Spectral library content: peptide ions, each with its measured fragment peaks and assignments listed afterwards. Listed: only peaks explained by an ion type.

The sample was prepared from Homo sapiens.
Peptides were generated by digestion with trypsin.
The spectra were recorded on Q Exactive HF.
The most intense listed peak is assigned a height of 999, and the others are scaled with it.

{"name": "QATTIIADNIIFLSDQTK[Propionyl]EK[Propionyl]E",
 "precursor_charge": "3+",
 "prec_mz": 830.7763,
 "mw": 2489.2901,
 "mass_to_charge": [120.081,148.061,200.103,230.077,233.166,261.160,268.165,286.177,301.113,314.170,331.124,332.181,384.189,414.196,415.217,443.218,461.223,497.269,515.282,610.354,628.361,645.339,746.389,910.459,911.452,928.467,1023.535,1024.546,1041.549,1136.620],
 "I": [572,143,218,105,188,215,168,313,247,290,102,999,108,144,278,109,171,166,218,158,116,111,95,278,283,433,238,443,332,130],
 "annotation": ["imm(F)","y1","b2","int. DN","int. IF-28","int. IF","int. TK[Propionyl]-18","int. TK[Propionyl]","int. ADN","y2-18","int. SDQ","y2","b4-18","int. IADN","int. TK[Propionyl]E","y3-18","y3","b5-18","b5","b6-18","b6","y4","y5","b9-18","b9-17","b9","b10-18","b10-17","b10","b11-18"]}
Reliability: fairly confident